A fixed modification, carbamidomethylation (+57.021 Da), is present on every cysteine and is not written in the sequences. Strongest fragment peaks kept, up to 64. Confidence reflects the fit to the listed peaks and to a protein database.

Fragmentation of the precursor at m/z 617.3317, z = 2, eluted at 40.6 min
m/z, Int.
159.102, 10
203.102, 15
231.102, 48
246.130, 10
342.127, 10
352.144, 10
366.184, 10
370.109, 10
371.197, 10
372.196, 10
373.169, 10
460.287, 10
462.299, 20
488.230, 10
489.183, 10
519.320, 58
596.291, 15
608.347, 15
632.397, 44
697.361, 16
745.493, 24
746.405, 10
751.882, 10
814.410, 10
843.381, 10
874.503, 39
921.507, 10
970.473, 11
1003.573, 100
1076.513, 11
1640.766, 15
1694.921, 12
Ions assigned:
y4 462.299
y5 519.320
y6 632.397
y7 745.493
y9 1003.573
b2 231.102
b4 489.183
b3-18 342.127
b6-18 697.361
a2 203.102
Ranking:
1) TEEELLGTTLK, near certain, 99%
Modifications: none | Chemical formula: C53H92N12O21 | Error: -0.9 ppm | Intensity explained: 56% | Bond coverage: 5 of 10 | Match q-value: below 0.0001 | Observed mass: 1232.649 Da | Order taken from the database: T1-E2, T8-K11

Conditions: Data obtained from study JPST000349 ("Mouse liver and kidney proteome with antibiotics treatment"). The sample under study is from Mus musculus. The proteins were cleaved with trypsin. The mass spectrometer was TripleTOF 5600.